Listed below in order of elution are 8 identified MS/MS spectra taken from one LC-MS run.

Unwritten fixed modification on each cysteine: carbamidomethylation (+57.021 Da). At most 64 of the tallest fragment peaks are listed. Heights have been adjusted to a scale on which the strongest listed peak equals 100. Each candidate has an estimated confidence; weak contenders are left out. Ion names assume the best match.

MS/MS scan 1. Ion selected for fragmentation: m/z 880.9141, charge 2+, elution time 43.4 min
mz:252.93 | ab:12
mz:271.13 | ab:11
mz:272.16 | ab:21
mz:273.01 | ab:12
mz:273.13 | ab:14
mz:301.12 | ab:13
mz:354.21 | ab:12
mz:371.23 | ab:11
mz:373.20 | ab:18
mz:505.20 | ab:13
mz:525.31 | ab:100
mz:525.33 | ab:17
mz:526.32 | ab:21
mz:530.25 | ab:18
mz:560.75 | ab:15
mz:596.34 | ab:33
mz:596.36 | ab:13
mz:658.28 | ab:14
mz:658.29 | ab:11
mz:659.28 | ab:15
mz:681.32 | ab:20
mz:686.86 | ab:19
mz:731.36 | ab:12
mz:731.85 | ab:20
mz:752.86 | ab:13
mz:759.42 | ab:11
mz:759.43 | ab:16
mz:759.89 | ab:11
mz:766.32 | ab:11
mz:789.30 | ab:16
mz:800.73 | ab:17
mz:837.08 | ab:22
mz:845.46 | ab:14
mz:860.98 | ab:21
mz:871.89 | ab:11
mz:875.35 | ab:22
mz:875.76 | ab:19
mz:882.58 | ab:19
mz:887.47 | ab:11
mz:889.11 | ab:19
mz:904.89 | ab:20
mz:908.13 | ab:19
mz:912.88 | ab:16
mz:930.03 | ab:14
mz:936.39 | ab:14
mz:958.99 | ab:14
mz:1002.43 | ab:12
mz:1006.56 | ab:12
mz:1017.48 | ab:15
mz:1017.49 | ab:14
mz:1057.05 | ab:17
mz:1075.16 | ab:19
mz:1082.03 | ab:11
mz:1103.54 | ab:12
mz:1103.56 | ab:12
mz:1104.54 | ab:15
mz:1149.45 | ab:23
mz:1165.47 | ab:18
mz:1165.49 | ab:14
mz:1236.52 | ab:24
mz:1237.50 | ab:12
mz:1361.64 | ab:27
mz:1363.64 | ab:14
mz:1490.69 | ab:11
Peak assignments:
371.23 y3+ +VPR
525.31 y5+ +PG
596.36 y6+ +A
759.42 y7+ +Y
887.47 y8+ +Q
1103.54 y10+ +SE
1361.64 y12+ +EE
681.32 y12++
658.28 b5+
1002.43 b8+ +SEQ
1165.47 b9+ +Y
1236.52 b10+ +A
354.21 y3-NH3+
273.13 a2+
1104.54 y10+ 13C
Best hit: NWVEESEQYAPGVPR
Estimated probability: 0.99
Cleavages seen: 7 of 14; Protein match: GTP-binding protein (NEF87_004027, A0ABY6HY04); Residues whose order the peaks leave open: N1-V3, S6-E7, P11-G12, V13-R15

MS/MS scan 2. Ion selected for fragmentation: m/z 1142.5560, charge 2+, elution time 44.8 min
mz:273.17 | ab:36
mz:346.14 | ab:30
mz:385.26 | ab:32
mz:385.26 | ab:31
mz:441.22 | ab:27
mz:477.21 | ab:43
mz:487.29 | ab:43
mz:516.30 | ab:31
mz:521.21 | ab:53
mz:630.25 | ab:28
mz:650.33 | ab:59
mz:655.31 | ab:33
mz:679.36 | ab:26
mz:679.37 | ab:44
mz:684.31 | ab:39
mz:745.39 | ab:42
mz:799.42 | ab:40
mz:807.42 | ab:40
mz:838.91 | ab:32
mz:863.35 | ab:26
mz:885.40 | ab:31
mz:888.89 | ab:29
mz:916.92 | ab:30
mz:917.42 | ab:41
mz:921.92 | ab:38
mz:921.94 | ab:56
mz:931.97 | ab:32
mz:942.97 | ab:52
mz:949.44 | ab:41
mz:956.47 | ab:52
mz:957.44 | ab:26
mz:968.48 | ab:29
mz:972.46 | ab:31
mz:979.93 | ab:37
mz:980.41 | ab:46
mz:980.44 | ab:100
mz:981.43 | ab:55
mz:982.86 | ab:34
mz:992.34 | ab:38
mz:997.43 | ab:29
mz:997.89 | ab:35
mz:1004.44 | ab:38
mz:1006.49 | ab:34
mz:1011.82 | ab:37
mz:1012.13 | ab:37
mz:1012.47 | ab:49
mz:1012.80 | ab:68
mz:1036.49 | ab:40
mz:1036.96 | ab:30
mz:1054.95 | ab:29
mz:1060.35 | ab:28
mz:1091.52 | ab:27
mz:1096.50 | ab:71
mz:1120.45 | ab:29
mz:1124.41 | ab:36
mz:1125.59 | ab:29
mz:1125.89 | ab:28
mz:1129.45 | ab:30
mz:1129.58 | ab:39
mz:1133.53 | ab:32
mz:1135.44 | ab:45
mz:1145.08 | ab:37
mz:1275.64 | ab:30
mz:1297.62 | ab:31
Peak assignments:
385.26 y3+ +IPR
516.30 y4+ +M
679.36 y5+ +Y
807.42 y7+ +GA
1096.50 y10+ +SSD
979.93 y18++
1036.49 y19++ +I
745.39 b7+
1275.64 b12+
1133.53 precursor-H2O++
Best hit: IVITGM(+15.99)NDQTVSSDGAYMIPR
Estimated probability: 0.90
Cleavages seen: 9 of 20; Protein match: dolichyl-phosphooligosaccharide-protein glycotransferase (NEF87_003538, A0ABY6HV96); Residues whose order the peaks leave open: I1-V2, T4-N7, D8-V11, S13-D14, G15-A16, I19-R21

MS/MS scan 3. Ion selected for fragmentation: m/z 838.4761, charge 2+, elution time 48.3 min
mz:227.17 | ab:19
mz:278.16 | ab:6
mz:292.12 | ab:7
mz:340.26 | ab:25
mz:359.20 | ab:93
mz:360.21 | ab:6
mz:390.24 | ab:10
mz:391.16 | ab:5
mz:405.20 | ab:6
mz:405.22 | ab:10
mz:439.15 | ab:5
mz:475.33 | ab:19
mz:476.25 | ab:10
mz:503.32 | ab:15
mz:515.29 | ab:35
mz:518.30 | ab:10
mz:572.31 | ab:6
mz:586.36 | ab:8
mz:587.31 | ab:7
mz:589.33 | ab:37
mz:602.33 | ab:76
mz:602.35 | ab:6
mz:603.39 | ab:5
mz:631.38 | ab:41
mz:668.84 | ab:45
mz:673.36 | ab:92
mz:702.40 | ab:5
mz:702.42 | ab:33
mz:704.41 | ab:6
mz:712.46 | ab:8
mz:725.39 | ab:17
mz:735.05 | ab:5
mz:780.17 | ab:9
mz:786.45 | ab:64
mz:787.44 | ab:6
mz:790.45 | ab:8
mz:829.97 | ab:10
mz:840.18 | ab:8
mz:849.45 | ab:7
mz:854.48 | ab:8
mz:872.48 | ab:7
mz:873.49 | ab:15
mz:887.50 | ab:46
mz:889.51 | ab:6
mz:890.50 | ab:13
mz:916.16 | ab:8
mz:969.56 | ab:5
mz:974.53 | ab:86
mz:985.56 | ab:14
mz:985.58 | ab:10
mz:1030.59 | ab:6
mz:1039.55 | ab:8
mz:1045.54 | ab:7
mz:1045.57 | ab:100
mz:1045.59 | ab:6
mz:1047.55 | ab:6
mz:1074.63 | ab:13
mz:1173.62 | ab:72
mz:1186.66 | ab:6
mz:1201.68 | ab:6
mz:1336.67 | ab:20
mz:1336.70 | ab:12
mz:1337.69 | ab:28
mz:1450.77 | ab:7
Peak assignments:
359.20 y3+ +PSR
515.29 y5+ +GV
602.33 y6+ +S
673.36 y7+ +A
786.45 y8+ +L
887.50 y9+ +T
974.53 y10+ +S
1045.57 y11+ +A
1336.70 y13+ +YK
227.17 b2+ +LL
340.26 b3+ +I
503.32 b4+ +Y
1201.68 b12-NH3+
475.33 a4+
829.97 precursor-NH3++
390.24 internal LIY
Best hit: LLIYKASTLASGVPSR
Estimated probability: 0.90
Cleavages seen: 11 of 15; Residues whose order the peaks leave open: G12-V13, P14-R16

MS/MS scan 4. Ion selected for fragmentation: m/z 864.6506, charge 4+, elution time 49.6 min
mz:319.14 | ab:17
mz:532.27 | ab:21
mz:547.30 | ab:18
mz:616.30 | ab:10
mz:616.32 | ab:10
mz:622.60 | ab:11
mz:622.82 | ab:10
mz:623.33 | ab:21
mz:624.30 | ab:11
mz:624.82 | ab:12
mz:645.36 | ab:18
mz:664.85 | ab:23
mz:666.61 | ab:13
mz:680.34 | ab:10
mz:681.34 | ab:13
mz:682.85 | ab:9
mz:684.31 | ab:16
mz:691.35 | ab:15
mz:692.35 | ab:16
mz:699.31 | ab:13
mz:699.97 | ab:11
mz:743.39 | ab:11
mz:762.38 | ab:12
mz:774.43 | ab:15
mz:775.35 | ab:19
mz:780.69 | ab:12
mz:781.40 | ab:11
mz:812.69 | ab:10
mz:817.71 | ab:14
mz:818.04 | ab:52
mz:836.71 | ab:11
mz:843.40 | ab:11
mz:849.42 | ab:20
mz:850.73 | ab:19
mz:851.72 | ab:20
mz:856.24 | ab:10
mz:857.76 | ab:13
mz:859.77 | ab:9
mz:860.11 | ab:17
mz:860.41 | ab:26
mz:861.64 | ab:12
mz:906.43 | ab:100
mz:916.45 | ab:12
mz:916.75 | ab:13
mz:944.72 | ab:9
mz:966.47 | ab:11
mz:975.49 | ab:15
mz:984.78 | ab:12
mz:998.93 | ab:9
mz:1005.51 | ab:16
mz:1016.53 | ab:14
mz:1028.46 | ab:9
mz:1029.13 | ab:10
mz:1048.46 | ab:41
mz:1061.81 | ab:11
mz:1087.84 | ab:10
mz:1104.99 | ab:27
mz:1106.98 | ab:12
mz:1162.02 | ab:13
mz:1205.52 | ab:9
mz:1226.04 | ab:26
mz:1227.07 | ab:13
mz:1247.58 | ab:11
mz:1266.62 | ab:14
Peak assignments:
691.35 y7+
762.38 y8+ +A
849.42 y9+ +S
906.43 y10+ +G
1005.51 y11+ +V
1247.58 y13+ +NQ
624.30 y13++
622.60 b18+++
998.93 b19++ +M
1048.46 b20++ +V
699.31 b20+++
1104.99 b21++ +I
1162.02 b22++ +N
1226.04 b23++ +Q
817.71 b23+++
850.73 b24+++ +V
860.41 precursor-NH3++++
Best hit: DQHHINPGHGLCPGCGAGMVINQVGSAADMVAGK
Estimated probability: 0.90
Cleavages seen: 10 of 33; Protein match: Thiamine pyrophosphate enzyme TPP-binding domain-containing protein (NEF87_002873, A0ABY6HSV5); Residues whose order the peaks leave open: D1-G18, A28-K34

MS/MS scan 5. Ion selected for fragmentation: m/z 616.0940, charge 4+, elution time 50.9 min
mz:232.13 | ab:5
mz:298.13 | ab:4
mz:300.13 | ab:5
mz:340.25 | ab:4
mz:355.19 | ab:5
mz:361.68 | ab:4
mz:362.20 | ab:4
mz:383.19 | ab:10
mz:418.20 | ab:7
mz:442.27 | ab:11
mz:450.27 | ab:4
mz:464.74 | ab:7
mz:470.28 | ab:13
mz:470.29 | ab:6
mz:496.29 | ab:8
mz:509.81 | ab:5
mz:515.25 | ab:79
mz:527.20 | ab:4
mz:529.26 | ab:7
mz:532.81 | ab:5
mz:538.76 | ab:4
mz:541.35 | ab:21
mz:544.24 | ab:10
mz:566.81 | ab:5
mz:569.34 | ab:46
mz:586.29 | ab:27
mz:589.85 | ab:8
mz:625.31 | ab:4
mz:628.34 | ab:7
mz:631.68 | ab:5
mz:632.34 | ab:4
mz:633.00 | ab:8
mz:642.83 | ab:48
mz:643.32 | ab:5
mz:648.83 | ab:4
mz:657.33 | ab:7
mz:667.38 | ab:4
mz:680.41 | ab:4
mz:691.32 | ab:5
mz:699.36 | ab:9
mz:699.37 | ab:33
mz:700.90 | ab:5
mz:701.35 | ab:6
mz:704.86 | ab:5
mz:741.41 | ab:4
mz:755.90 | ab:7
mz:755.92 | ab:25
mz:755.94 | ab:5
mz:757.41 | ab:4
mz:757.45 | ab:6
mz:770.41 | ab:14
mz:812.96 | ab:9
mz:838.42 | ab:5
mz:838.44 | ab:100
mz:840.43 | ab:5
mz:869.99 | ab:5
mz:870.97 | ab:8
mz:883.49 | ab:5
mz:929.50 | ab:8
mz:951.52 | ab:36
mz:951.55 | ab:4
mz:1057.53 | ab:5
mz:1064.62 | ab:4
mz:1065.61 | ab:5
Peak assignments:
418.20 y4+
515.25 y5+ +P
628.34 y6+ +I
464.74 y9++ +GDK
1057.53 y10+ +E
529.26 y10++
586.29 y11++ +N
642.83 y12++ +L
699.37 y13++ +I
755.92 y14++ +L
869.99 y16++ +DL
631.68 y18+++ +PG
470.28 b4+
569.34 b5+ +V
362.20 b7++ +PG
838.44 b8+ +D
951.52 b9+ +L
1064.62 b10+ +L
532.81 b10++
442.27 a4+
541.35 a5+
Best hit: AREIVPGDLLILNEGDKIPADGR
Estimated probability: 0.99
Cleavages seen: 13 of 22; Protein match: Potassium-transporting ATPase ATP-binding subunit (NEF87_001576, A0ABY6HPD0); Residues whose order the peaks leave open: A1-I4, P6-G7, G15-K17, A20-R23

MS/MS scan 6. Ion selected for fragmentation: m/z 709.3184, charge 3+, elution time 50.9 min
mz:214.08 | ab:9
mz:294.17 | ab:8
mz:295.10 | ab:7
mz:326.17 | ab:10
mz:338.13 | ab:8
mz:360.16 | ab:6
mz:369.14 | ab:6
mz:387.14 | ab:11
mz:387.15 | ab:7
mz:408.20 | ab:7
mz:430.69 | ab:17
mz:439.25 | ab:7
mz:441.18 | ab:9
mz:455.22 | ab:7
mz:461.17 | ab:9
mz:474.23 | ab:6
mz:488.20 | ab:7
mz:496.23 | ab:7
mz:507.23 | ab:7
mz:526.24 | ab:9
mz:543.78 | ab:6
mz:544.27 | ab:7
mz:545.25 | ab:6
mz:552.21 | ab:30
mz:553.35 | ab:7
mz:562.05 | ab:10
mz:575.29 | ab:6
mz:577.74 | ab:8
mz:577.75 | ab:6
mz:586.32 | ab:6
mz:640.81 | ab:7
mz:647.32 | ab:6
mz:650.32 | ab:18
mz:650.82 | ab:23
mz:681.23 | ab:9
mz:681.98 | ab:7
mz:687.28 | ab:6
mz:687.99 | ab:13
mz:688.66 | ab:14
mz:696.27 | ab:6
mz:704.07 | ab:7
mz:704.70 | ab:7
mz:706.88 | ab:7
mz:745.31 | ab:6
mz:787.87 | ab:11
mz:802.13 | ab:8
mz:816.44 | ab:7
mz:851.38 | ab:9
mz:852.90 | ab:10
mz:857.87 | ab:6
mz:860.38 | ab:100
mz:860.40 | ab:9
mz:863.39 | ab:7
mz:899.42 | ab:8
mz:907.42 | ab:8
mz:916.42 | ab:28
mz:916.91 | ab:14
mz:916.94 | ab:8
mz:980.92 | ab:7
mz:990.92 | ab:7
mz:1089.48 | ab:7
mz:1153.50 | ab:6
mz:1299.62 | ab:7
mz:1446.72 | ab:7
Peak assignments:
860.38 y7+
430.69 y7++
543.78 y9++ +LI
787.87 y13++
916.42 y15++ +EQ
552.21 b4+
1153.50 b9+
745.31 y6-H2O+
640.81 y11-H2O++
907.42 y15-H2O++
360.16 b3-CH4SO+
1299.62 b11-CH4SO+
687.99 precursor-CH4SO+++
326.17 internal PDL
369.14 internal EQE-H2O
387.15 internal EQE
Best hit: FM(+15.99)EQEFPDLIPHMSTCK
Estimated probability: 0.90
Cleavages seen: 5 of 16; Protein match: NAD(P)H-quinone oxidoreductase subunit I, chloroplastic (NEF87_001209, A0ABY6HR14); Residues whose order the peaks leave open: F1-M2, E3-Q4, E5-D8, P11-K17

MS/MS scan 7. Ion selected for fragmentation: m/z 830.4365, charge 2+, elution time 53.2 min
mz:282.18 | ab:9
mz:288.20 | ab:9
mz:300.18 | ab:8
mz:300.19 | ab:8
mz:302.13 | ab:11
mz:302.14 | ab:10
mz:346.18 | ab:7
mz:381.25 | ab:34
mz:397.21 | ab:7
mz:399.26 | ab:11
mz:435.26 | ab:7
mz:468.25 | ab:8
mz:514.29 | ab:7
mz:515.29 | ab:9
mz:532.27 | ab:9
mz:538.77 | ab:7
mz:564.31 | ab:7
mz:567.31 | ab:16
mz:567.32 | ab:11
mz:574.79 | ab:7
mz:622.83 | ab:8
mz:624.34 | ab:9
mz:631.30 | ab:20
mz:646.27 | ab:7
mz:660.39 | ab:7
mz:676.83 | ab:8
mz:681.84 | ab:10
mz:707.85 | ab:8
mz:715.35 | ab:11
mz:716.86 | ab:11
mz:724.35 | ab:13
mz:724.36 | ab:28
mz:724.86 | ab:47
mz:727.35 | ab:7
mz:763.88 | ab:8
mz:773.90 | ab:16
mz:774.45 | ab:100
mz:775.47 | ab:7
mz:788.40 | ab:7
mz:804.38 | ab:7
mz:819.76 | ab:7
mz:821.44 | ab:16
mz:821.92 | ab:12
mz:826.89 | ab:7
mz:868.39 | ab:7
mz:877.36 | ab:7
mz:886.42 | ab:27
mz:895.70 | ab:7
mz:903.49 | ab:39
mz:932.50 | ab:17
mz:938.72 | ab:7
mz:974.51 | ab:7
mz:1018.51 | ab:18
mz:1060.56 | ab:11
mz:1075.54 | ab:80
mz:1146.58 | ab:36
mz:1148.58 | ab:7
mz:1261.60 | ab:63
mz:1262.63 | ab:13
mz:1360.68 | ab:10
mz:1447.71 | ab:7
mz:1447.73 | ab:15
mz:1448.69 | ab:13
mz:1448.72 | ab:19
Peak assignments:
288.20 y2+ +LR
564.31 y4+ +EF
774.45 y6+ +PI
903.49 y7+ +E
1018.51 y8+ +D
1075.54 y9+ +G
1146.58 y10+ +A
1261.60 y11+ +D
631.30 y11++
1360.68 y12+ +V
1447.71 y13+ +S
724.36 y13++
773.90 y14++ +V
300.19 b3+ +IVS
399.26 b4+ +V
514.29 b5+ +D
886.42 b9+
715.35 y13-H2O++
282.18 b3-H2O+
381.25 b4-H2O+
567.31 b6-H2O+
624.34 b7-H2O+
868.39 b9-H2O+
821.44 precursor-H2O++
821.92 precursor-NH3++
302.14 internal SVD
724.86 y13++ 13C
Best hit: IVSVDAGDEPIEFLR
Estimated probability: 0.99
Cleavages seen: 11 of 14; Protein match: Gelsolin-like domain-containing protein (NEF87_000666, A0ABY6HLJ2); Residues whose order the peaks leave open: P10-I11, E12-F13, L14-R15

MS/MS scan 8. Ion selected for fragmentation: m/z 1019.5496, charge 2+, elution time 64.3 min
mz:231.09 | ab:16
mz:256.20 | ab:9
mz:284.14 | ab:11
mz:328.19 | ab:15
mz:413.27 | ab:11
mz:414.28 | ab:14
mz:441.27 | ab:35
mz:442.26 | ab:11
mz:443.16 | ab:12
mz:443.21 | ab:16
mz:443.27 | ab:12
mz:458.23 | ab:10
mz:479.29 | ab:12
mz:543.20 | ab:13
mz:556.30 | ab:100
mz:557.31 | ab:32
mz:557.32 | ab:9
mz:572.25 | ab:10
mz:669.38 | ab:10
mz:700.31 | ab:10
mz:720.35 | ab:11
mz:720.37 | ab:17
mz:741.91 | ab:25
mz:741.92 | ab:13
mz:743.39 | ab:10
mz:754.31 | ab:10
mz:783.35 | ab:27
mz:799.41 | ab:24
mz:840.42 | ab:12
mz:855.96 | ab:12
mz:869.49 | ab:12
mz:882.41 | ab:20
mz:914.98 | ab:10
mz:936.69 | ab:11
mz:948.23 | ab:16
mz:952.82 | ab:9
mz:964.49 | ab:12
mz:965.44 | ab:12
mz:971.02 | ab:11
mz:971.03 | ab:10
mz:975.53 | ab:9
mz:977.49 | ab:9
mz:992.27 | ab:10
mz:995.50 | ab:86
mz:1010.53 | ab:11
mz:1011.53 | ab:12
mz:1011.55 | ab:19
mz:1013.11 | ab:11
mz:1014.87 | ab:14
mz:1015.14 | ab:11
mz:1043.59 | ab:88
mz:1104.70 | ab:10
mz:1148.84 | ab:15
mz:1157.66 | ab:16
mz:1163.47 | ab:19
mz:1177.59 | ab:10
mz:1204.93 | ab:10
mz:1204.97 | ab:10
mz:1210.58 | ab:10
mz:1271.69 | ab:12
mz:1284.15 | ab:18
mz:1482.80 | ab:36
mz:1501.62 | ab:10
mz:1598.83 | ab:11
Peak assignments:
720.37 y7+
1043.59 y10+ +PLI
1271.69 y12+ +DI
1482.80 y14+ +PN
741.91 y14++
799.41 y15++ +D
855.96 y16++ +I
328.19 b3+ +VID
441.27 b4+ +I
556.30 b5+ +D
882.41 b8+ +PND
995.50 b9+ +I
977.49 b9-H2O+
1010.53 precursor-H2O++
Best hit: VIDIDPNDIPLIASGATWK
Estimated probability: 0.90
Cleavages seen: 7 of 18; Protein match: DUF11 domain-containing protein (NEF87_004105, A0ABY6HWE5); Residues whose order the peaks leave open: V1-D3, P6-N7, P10-I12, A13-K19

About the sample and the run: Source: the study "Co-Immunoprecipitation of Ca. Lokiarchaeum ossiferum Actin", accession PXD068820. Sample organism: Candidatus Lokiarchaeum ossiferum. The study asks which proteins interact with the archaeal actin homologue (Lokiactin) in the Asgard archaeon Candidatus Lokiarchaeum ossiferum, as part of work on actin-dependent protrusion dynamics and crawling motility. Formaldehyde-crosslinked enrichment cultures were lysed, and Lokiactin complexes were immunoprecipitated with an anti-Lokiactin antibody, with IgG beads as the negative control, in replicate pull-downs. Conditions of this sample: material: formaldehyde-crosslinked cell lysate; treatment: anti-Lokiactin antibody pull-down; extract: immunoprecipitation, on-bead digest. The proteins were cleaved with trypsin. These spectra were measured on timsTOF HT.